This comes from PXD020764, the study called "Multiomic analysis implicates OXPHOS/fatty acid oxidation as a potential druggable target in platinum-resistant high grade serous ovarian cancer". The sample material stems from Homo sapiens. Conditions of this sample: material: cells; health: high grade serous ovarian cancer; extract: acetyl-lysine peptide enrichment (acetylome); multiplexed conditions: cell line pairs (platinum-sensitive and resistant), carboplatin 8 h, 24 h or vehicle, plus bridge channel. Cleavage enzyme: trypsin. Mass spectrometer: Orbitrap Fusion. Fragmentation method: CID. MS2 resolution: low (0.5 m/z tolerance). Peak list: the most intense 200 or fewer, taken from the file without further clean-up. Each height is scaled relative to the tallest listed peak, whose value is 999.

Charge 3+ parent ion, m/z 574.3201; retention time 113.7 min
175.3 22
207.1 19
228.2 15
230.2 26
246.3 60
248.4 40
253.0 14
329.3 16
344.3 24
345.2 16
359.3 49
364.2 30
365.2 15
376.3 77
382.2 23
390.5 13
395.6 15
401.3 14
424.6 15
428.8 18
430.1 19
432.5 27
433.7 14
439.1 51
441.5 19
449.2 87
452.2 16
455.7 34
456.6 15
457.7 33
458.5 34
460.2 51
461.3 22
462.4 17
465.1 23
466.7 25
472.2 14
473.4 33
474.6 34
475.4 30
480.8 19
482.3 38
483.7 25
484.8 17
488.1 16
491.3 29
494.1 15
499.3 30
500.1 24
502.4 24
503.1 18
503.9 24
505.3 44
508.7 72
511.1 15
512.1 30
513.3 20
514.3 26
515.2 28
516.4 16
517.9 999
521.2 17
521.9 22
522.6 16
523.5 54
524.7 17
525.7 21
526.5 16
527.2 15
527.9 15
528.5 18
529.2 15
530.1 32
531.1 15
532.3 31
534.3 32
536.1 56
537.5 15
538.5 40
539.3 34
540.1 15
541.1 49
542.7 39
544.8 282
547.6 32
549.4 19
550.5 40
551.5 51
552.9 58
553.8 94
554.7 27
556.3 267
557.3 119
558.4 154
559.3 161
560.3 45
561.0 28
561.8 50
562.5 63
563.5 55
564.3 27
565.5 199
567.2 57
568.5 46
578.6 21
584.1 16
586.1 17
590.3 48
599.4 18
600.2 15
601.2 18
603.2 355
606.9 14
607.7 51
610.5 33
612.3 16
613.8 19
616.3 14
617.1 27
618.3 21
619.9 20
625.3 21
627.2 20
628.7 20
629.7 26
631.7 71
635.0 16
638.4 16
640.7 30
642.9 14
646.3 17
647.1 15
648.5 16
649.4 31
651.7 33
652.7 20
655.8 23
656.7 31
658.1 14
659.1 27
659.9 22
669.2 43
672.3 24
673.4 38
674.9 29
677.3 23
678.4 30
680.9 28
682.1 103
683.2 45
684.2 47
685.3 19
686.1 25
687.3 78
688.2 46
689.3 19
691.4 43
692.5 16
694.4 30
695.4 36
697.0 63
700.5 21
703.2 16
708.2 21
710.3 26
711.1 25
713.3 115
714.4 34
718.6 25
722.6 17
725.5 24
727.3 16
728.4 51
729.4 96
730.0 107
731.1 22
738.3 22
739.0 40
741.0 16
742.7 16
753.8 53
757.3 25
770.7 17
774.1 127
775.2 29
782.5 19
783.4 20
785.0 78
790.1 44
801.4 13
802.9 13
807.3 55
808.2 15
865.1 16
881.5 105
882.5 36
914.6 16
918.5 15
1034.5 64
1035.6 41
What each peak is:
359.3  y3+ +LAR
694.4  b4+
807.3  b5+ +L
1034.5  b7+ +GK[Acetyl]
517.9  b7++
603.2  b9++ +LG
682.1  b11++ +GT
774.1  b13++ +LA
556.3  y6-H2O+
565.5  b8-H2O++
729.4  b12-H2O++
557.3  y6-H2O+ 13C
808.2  b5+ 13C
1035.6  b7+ 13C
Suggested sequence: [TMT6plex]-DDSFLGK[Acetyl]LGGTLAR
Conf.: 0.99
Molecular formula: C73[13C]4H126N19[15N]O24
Calculated monoisotopic mass: 1719.9358 Da
Precursor mass error: +1.5 ppm
Share of listed intensity explained: 29%
Bond coverage: 6 of 13
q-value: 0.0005
Source protein: Alpha-parvin (PARVA, Q9NVD7)
Location: 26-39
Species: Homo sapiens
Observed mass: 1719.938 Da
Residues whose order the peaks leave open: D1-F4, G6-K7, L8-G9, G10-T11, L12-A13